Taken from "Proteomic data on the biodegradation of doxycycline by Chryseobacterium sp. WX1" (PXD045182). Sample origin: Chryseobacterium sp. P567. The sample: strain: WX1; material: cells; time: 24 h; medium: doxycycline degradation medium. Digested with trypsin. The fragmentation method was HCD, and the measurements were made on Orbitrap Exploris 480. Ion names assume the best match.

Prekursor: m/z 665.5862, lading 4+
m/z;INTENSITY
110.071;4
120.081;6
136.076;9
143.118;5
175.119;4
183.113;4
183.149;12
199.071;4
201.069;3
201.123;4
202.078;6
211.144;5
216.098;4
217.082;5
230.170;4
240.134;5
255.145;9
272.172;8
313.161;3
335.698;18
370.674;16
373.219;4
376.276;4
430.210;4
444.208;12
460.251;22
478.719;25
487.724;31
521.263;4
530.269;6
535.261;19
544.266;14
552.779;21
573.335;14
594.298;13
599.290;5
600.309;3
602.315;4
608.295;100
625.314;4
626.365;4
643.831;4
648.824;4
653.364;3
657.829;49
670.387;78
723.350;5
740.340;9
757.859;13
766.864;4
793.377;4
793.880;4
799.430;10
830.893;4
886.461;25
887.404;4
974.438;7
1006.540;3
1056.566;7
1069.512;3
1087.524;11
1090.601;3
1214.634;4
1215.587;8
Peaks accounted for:
- immonium H, 110.071
- immonium F, 120.081
- y1, 175.119
- int(SL-H2O), 183.113
- int(PL-CO), 183.149
- int(SE-H2O), 199.071
- int(SL), 201.123
- int(PL), 211.144
- int(SAG), 216.098
- int(SE), 217.082
- whole tag, 230.170
- y2-NH3, 255.145
- y2, 272.172
- b3++, 313.161
- y6++, 335.698
- b4++, 370.674
- y3, 373.219
- b5++, 444.208
- y4, 460.251
- b6-H2O++, 478.719
- b6++, 487.724
- b7-H2O++, 535.261
- b7++, 544.266
- y5, 573.335
- b8-H2O++, 599.290
- b8++, 608.295
- b3, 625.314
- b9-H2O++, 648.824
- y6-NH3, 653.364
- b9++, 657.829
- y6, 670.387
- b10++, 723.350
- b4, 740.340
- b11-H2O++, 757.859
- b11++, 766.864
- b12-H2O++, 793.377
- b12-H2O++ isotope, 793.880
- y7, 799.430
- b13++, 830.893
- y8, 886.461
- b5, 887.404
- b6, 974.438
- y10, 1056.566
- b7-H2O, 1069.512
- b7, 1087.524
- y12, 1214.634
- b8, 1215.587
Peptide call: (+229.16)-EEHDFSLQVMSAGLSEPLSTPR (very high, 99%)
Modified residues: a TMT 6/10/11-plex tag on the N-terminus | Elemental formula: C112[13C]4H184N29[15N]O39S | Calculated monoisotopic mass: 2658.3162 Da | Mass error: -0.2 ppm | Backbone bonds with an ion: 19 of 21 | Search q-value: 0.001 | Source protein: Ribosome maturation factor RimP (rimP, A0A411DR22) | Residues: 63-84 | Neutral mass: 2658.316 Da